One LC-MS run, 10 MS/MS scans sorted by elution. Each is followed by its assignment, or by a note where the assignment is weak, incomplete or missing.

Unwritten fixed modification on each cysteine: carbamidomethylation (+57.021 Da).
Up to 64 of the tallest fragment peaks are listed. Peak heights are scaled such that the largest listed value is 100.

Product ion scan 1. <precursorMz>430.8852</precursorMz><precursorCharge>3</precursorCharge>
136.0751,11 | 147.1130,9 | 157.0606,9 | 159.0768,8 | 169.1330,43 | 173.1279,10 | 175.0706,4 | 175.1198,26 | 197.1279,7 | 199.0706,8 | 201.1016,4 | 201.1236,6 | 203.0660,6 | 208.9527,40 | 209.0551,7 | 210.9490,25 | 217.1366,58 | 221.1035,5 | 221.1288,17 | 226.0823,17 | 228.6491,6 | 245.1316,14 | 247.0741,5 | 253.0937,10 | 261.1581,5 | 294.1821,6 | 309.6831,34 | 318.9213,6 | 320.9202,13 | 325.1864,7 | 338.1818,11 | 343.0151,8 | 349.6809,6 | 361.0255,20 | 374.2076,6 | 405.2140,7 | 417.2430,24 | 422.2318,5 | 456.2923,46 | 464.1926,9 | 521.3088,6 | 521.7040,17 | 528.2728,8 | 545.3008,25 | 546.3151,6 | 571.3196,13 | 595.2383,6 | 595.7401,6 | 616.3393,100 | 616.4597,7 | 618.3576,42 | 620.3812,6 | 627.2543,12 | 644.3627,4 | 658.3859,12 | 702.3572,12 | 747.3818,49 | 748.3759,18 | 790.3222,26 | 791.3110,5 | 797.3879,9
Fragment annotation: 147.1130 y1+ +K; 294.1821 y2+ +F; 221.1288 y3++ +F; 528.2728 y4+ +S; 338.1818 y5++ +F; 261.1581 b2+ +FL
What it could be:
1. FLEPEFSFFK: 55%
Measured neutral mass: 1289.634 Da

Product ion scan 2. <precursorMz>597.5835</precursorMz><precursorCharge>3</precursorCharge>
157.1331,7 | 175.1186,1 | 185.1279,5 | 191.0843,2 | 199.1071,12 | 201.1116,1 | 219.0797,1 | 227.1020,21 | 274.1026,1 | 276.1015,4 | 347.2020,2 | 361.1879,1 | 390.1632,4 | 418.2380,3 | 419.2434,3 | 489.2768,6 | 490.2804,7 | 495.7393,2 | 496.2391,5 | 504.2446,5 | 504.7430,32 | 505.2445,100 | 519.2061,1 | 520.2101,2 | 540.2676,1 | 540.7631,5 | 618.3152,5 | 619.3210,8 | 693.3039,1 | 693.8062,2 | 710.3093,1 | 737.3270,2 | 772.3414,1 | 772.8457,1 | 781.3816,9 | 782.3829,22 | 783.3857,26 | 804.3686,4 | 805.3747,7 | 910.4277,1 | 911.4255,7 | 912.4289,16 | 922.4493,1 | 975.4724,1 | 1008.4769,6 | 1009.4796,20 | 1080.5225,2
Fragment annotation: 693.3039 y11++; 772.3414 y13++ +AS; 693.8062 y11++ 13C; 772.8457 y13++ 13C
What it could be:
1. SCASPVWHCDQVCGK: 55%
Measured neutral mass: 1789.729 Da
Likely co-fragmented peptide: LAPEYEAAATR (2+, m/z 596.30): 175.1186 y1+; 185.1279 b2+; 347.2020 y3+; 418.2380 y4+; 489.2768 y5+; 781.3816 y7+; 910.4277 y8+

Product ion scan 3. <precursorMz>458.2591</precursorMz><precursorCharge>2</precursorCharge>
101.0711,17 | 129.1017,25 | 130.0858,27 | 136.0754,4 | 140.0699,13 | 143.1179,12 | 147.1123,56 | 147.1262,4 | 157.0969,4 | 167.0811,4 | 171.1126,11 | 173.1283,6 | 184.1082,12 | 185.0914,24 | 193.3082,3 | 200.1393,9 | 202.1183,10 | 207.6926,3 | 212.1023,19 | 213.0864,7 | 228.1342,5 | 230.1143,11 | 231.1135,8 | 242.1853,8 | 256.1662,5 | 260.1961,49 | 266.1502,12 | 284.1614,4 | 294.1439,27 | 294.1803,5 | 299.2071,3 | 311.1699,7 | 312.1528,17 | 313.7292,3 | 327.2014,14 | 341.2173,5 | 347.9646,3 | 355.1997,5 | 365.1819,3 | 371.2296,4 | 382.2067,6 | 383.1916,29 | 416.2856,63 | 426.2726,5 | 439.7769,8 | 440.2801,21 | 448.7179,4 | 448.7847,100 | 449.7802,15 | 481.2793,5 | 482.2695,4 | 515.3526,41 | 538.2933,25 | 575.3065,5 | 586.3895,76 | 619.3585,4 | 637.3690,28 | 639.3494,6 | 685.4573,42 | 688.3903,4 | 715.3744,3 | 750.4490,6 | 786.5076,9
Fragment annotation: no ion series assigned
What it could be: no confident match
Measured neutral mass: 914.504 Da

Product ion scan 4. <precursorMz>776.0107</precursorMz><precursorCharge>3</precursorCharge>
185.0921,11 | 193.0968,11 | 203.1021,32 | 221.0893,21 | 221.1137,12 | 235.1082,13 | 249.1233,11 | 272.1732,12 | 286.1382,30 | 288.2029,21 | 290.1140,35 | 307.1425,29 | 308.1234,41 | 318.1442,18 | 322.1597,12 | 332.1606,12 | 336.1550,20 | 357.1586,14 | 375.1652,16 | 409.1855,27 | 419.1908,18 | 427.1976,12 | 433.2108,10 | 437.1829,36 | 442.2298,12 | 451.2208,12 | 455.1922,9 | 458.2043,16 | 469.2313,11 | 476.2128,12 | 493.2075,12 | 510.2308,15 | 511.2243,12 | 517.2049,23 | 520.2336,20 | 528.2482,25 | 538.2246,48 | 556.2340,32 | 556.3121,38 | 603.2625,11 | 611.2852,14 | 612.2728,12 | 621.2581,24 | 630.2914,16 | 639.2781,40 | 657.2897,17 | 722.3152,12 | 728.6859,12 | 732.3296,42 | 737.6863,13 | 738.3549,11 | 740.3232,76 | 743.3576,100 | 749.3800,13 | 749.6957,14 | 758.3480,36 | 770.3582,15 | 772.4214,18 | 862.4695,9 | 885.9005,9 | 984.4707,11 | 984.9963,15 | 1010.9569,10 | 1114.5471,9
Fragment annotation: no ion series assigned
What it could be: unassigned
Measured neutral mass: 2325.010 Da

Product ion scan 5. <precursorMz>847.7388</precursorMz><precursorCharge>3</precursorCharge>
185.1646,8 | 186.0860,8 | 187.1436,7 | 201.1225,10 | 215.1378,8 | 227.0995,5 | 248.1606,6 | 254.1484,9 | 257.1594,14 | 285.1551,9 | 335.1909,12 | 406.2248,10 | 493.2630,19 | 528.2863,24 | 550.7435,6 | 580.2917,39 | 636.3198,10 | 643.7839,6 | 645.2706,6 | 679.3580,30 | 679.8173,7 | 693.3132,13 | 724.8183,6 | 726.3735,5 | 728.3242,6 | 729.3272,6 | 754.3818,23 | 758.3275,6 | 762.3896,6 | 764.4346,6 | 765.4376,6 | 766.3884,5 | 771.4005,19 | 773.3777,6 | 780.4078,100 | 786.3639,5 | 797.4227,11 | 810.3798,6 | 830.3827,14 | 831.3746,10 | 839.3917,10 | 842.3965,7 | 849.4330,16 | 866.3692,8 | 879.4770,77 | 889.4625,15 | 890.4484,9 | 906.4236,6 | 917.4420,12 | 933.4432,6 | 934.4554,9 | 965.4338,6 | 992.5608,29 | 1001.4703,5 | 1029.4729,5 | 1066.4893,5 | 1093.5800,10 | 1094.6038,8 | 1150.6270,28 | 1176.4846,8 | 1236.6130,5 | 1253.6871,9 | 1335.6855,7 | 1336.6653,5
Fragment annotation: no ion series assigned
What it could be: unknown
Measured neutral mass: 2540.195 Da

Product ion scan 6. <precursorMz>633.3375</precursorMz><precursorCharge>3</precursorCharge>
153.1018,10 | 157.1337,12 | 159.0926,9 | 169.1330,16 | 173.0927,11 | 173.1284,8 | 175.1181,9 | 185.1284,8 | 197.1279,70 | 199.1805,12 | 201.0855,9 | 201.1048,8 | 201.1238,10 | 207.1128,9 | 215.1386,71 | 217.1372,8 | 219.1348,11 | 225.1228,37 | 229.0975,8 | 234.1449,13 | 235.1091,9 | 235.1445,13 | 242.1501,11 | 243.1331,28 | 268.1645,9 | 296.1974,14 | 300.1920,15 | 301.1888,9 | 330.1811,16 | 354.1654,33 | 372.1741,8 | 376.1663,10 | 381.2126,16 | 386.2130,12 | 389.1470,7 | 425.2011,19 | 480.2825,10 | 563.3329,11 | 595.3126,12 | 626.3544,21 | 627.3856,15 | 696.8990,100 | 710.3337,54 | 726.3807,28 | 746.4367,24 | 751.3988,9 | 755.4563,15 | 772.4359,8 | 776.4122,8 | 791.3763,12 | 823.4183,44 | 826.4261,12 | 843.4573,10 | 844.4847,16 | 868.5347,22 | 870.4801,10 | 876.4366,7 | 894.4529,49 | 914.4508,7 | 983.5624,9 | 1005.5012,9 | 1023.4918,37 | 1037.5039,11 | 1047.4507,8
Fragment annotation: 626.3544 y6+; 726.3807 y13++; 235.1091 b2+ +FS; 772.4359 b7+; 876.4366 b16++; 330.1811 b3-H2O+; 207.1128 a2+
What it could be:
1. FSLVPVEHYSLPPVADK: 35%
Measured neutral mass: 1896.991 Da

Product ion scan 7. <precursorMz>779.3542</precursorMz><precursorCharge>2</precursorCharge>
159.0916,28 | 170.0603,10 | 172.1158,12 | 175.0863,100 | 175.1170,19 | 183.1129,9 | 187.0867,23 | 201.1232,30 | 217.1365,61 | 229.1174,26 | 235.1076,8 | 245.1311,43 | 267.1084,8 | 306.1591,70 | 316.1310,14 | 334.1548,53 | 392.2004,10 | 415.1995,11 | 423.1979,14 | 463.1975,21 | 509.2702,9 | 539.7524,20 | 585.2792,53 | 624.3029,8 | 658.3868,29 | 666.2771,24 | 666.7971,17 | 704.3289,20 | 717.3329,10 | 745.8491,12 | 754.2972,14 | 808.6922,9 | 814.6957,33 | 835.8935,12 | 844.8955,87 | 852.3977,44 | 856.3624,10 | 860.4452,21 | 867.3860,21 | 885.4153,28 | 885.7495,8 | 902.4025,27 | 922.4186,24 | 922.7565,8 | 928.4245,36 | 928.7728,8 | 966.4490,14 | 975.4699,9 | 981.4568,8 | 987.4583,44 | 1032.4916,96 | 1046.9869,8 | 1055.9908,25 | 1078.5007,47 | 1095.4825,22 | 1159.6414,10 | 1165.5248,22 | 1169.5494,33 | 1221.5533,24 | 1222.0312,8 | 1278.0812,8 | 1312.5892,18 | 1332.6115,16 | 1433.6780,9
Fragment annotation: no ion series assigned
What it could be: none found
Measured neutral mass: 1556.694 Da
A peptide near this m/z would explain some peaks: FWEVISDEHGIDPTGTYHGDSDLQLER (4+, m/z 779.86): 175.1170 y1+; 334.1548 b2+; 463.1975 b3+; 658.3868 y5+; 860.4452 y7+; 975.4699 y8+; 1032.4916 y9+; 1169.5494 y10+; 1332.6115 y11+

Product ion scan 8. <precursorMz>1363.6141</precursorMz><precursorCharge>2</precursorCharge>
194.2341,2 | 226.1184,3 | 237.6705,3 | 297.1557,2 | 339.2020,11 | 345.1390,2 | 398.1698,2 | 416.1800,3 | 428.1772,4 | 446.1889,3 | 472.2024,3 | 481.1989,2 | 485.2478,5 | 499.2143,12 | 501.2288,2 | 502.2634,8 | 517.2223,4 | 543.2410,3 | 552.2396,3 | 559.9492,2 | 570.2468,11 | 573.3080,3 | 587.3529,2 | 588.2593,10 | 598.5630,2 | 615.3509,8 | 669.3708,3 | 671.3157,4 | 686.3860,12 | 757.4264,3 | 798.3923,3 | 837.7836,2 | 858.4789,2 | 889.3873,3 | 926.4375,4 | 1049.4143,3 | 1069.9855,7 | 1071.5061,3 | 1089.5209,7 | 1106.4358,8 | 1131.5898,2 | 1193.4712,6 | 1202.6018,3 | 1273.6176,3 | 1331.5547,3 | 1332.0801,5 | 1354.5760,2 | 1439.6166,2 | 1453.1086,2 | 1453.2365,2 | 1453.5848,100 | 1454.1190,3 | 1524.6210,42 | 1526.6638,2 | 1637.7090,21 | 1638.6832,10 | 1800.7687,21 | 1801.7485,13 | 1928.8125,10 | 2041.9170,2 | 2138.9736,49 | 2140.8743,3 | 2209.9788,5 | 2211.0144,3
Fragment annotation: no ion series assigned
What it could be: unassigned
Measured neutral mass: 2725.214 Da

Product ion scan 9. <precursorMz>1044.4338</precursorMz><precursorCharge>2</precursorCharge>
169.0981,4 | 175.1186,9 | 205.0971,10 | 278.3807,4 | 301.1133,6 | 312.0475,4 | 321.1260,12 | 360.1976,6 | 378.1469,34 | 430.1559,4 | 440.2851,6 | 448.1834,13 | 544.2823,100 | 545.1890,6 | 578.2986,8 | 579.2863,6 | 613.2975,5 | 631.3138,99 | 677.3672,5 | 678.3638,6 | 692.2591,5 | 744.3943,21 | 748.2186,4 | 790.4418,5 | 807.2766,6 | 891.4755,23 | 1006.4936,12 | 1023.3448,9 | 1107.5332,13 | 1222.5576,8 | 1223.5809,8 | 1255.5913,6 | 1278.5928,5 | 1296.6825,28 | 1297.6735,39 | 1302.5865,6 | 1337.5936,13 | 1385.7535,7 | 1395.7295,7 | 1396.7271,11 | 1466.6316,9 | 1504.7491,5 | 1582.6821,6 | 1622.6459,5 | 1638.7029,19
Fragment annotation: no ion series assigned
What it could be: none found
Measured neutral mass: 2086.853 Da

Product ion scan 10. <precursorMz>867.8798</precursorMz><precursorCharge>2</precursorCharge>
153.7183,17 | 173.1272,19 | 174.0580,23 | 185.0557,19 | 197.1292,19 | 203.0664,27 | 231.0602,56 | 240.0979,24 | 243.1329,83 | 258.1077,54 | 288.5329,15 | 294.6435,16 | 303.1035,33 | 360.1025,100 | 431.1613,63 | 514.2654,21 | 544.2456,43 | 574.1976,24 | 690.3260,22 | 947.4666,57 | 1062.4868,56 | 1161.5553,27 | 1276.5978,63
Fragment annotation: no ion series assigned
What it could be: none found
Measured neutral mass: 1733.745 Da

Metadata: The sample originates from Cricetulus griseus. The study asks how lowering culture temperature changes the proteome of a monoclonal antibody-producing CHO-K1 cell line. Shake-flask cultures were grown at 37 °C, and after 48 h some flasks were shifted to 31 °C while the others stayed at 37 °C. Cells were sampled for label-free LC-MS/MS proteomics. Sample conditions: strain: CHO-K1 (monoclonal antibody producing); material: cells; medium: SFM-II; treatment: temperature shift to 31 °C. The proteins underwent trypsin digestion. Fragmentation by HCD; spectra measured on Orbitrap Eclipse.